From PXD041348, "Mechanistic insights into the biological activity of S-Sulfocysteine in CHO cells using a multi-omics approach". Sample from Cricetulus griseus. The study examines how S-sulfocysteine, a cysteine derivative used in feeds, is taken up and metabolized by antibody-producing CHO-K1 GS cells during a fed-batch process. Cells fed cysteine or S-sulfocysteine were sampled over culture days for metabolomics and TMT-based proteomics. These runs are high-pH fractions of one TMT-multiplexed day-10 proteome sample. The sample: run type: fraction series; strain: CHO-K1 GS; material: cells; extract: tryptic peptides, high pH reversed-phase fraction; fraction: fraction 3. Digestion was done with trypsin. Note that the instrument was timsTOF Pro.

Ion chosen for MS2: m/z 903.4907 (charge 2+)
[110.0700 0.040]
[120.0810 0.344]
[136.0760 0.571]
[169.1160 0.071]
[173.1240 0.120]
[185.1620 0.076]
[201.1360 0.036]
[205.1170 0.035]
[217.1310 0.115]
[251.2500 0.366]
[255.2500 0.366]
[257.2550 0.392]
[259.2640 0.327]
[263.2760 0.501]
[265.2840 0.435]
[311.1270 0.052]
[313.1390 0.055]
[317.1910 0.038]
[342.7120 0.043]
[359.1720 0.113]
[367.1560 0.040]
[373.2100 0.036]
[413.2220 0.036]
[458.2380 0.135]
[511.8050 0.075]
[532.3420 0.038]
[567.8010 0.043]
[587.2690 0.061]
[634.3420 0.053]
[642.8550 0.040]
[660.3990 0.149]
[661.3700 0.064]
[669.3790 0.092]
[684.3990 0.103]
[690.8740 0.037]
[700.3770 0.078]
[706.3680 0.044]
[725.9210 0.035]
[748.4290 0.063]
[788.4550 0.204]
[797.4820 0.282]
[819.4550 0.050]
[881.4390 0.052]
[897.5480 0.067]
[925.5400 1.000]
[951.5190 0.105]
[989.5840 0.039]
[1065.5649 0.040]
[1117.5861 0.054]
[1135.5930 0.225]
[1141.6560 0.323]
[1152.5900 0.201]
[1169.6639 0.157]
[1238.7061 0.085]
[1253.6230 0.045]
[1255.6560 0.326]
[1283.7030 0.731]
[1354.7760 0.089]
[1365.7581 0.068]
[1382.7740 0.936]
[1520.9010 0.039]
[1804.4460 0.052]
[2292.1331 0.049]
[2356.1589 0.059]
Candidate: [+304.2071]-HELLQPFNVLYE
Match confidence: confident
Modifications: a TMTpro tag on the N-terminus
Monoisotopic mass: 1804.9684 Da
Precursor error: -0.9 ppm
Explained intensity: 46%
Backbone bonds with an ion: 8 of 11
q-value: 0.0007
Protein match: Proliferation-associated protein 2G4 (Pa2g4, G3HRK0)
Location: 299-310
Protein's organism: Cricetulus griseus
Neutral mass: 1804.967 Da
Specificity: one end was not made by the enzyme
Residues the ladder does not order: H1-L3, Y11-E12
Identified fragments:
b5: 925.5400
b9: 1382.7740
b8: 1283.7030
imm. Y: 136.0760
imm. F: 120.0810
b4: 797.4820
b7: 1169.6639
internal PFNV: 458.2380
internal PFN: 359.1720
b3: 684.3990
a9: 1354.7760
b6 2+: 511.8050
b9-NH3: 1365.7581
a5: 897.5480
b10 2+: 748.4290
y7: 881.4390
y2: 311.1270
imm. H: 110.0700